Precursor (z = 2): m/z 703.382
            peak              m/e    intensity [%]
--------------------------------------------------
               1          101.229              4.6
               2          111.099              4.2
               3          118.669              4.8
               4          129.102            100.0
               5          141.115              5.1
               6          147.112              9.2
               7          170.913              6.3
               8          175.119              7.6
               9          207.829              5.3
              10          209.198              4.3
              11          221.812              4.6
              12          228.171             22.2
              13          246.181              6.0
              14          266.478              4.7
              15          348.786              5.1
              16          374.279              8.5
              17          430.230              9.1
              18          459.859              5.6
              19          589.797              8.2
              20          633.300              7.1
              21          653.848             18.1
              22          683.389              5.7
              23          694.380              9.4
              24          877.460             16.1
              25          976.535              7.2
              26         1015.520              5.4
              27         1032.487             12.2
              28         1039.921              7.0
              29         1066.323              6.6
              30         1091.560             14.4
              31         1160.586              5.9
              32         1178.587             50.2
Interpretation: VKSDVETTGDKVK (0.99)
Share of listed intensity explained: 76%; Bond coverage: 8 of 12; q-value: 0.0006; Observed mass: 1404.749 Da; Residues the ladder does not order: E6-D10
Assignments: 129.102 y1-H2O; 147.112 y1; 228.171 b2; 246.181 y2; 374.279 y3; 430.230 b4; 589.797 y11^2; 653.848 y12^2; 694.380 precursor-H2O^2; 877.460 y8; 976.535 y9; 1032.487 b10; 1091.560 y10; 1160.586 b11; 1178.587 y11

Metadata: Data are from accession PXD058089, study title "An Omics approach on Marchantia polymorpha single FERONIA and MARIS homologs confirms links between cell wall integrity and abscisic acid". Species of origin: Marchantia polymorpha. The sample: run type: fraction series; material: thallus with rhizoids; pooled conditions: Tak-1, Tak-2, Mpfer-1, Mpmri-1; extract: strong cation exchange fractionation; fraction: SCX fraction 7. Protease used: trypsin. Precursors were fragmented using HCD; instrument: Q Exactive Plus.